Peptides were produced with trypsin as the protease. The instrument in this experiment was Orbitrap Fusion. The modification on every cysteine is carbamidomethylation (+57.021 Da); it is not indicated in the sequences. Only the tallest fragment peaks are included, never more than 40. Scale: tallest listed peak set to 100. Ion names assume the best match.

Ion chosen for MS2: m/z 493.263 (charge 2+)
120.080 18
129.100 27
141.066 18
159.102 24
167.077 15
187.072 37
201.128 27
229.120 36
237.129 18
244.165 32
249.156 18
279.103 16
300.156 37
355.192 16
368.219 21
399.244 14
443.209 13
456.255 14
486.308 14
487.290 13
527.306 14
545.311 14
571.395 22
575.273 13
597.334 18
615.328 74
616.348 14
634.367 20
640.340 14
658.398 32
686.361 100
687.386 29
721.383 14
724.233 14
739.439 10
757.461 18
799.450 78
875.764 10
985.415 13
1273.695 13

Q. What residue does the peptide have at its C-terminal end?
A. K (lysine).

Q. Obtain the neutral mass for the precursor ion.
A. The m/z less the proton mass (1.00728), all multiplied by 2, is 984.511 Da.

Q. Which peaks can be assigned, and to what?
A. 129.100 [y1-18] | 187.072 [b2] | 244.165 [y2] | 300.156 [b3] | 355.192 [y3-18] | 443.209 [internal AELE] | 597.334 [y5-18] | 615.328 [y5] | 686.361 [y6] | 799.450 [y7]

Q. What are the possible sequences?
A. ADLAELEPK
Posterior probability: 0.98
Close rivals: none close